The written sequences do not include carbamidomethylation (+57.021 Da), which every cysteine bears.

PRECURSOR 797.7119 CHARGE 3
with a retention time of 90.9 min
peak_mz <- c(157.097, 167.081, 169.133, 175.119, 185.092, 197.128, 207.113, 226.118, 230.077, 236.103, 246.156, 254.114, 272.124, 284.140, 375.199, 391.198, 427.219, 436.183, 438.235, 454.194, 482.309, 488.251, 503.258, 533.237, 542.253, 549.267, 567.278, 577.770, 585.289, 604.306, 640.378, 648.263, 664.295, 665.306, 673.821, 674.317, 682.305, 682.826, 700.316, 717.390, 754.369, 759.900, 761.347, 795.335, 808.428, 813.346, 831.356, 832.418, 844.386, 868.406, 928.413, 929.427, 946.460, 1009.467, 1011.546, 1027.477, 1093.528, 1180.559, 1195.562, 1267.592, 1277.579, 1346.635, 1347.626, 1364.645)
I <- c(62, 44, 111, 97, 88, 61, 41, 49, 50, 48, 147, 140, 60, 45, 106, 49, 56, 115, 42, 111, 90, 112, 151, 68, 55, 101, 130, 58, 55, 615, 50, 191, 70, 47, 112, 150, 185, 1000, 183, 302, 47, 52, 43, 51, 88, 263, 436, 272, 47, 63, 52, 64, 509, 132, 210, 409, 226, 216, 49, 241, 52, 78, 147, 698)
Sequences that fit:
#1 ESGPTLDMPVPSSFNDITQEAR - confident, 99%
Elemental formula: C101H159N27O38S | Calculated mass: 2390.1060 Da | Mass error: +3.3 ppm | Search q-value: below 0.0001 | Residues the ladder does not order: E1-L6
Labelled peaks:
157.10  int(PS-CO)
167.08  int(PS-H2O)
169.13  int(PV-CO)
175.12  y1
185.09  int(PS)
197.13  int(PV)
230.08  int(ND)
246.16  y2
254.11  int(PSS-H2O)
272.12  int(PSS)
375.20  y3
427.22  int(PTLD)
436.18  int(SSFN)
454.19  b5-H2O
503.26  y4
533.24  int(PSSFN)
567.28  b6-H2O
585.29  b6
604.31  y5
648.26  int(PSSFND)
673.82  y12-H2O 2+
674.32  y12-NH3 2+
682.31  b7-H2O
682.83  y12 2+
700.32  b7
717.39  y6
813.35  b8-H2O
831.36  b8
832.42  y7
928.41  b9
929.43  y8-NH3
946.46  y8
1009.47  b10-H2O
1027.48  b10
1093.53  y9
1180.56  y10
1267.59  y11
1346.64  y12-H2O
1347.63  y12-NH3
1364.65  y12

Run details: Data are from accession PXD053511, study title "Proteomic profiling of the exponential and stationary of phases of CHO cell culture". Species: Cricetulus griseus. The sample: strain: CHO-K1GS (non-antibody producing); material: cell pellet; medium: CD FortiCHO with 4 mM L-glutamine; treatment: cycloheximide before harvest; dose: 100 µg/ml for 5 min; time: 96 h (exponential phase). Proteolysis: trypsin. Mass spectrometer: Orbitrap Eclipse. Fragmentation method: HCD.